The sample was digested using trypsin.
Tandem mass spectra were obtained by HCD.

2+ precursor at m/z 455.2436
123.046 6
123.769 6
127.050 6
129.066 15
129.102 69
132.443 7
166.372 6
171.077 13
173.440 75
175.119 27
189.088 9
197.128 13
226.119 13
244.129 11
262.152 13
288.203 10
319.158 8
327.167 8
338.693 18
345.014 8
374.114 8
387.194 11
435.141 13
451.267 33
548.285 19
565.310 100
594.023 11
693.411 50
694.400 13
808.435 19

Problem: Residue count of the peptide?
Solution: 7 residues.

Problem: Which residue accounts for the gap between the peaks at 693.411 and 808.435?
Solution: Spacing 115.024 -> aspartate (D), residue mass 115.027.

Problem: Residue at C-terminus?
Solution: That is arginine (R).

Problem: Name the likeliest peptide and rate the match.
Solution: TDKNYIR
Certainty: very strong

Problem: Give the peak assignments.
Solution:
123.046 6 unassigned
123.769 6 unassigned
127.050 6 unassigned
129.066 15 unassigned
129.102 69 unassigned
132.443 7 unassigned
166.372 6 unassigned
171.077 13 unassigned
173.440 75 unassigned
175.119 27 y1
189.088 9 a2
197.128 13 unassigned
226.119 13 unassigned
244.129 11 internal DK
262.152 13 unassigned
288.203 10 y2
319.158 8 unassigned
327.167 8 b3-18
338.693 18 y5-17^2
345.014 8 unassigned
374.114 8 unassigned
387.194 11 unassigned
435.141 13 unassigned
451.267 33 y3
548.285 19 y4-17
565.310 100 y4
594.023 11 unassigned
693.411 50 y5
694.400 13 unassigned
808.435 19 y6

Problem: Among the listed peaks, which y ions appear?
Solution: y1, y2, y3, y4, y5 and y6.

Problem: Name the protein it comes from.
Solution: BAG family molecular chaperone regulator 5 (Bag5, Q8CI32), residues 391 to 397.

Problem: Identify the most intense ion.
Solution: m/z 565.310 is identified as y4, representing the last 4 residues (NYIR), charge 1+.